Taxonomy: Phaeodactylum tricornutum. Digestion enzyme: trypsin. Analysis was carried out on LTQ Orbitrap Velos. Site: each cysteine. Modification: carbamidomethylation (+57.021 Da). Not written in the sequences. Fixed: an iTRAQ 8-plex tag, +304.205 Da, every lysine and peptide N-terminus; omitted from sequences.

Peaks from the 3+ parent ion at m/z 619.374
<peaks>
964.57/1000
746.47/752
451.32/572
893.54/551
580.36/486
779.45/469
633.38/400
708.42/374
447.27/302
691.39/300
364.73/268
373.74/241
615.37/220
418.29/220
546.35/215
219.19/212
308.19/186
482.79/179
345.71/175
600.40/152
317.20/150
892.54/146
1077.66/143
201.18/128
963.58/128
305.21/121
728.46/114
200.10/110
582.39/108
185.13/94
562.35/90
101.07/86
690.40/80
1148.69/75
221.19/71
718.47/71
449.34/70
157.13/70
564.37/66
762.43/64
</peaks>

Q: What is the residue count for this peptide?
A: A total of 11 residues.

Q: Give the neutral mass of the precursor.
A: Evaluating 3 × (m/z − 1.00728) gives 1855.100 Da.

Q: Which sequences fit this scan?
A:
1) LQSLFALAQEK [99%]

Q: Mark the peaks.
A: b6 = 964.57, b4 = 746.47, y1 = 451.32, b5 = 893.54, y2 = 580.36, y4 = 779.45, b3 = 633.38, y3 = 708.42, y3-NH3 = 691.39, b3-H2O = 615.37, b1 = 418.29, b2 = 546.35, y3-H2O^2 = 345.71, y5 = 892.54, b7 = 1077.66, y6 = 963.58, intact tag = 305.21, b4-H2O = 728.46, internal-AQ = 200.10, internal-AL = 185.13, y2-H2O = 562.35, Q immonium = 101.07, y3-H2O = 690.40, b8 = 1148.69, a4 = 718.47, internal-AL-CO = 157.13, y4-NH3 = 762.43

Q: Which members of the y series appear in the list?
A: y1, y2, y3, y4, y5 and y6.

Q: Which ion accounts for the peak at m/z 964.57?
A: Assignment for m/z 964.57: b6, i.e. the first 6 residues (LQSLFA), charge 1+.

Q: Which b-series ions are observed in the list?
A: b1, b2, b3, b4, b5, b6, b7 and b8.

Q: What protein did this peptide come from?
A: sn-1-specific diacylglycerol lipase (PTTT1_LOCUS28193, A0A8J9TPC8), residues 121 to 131.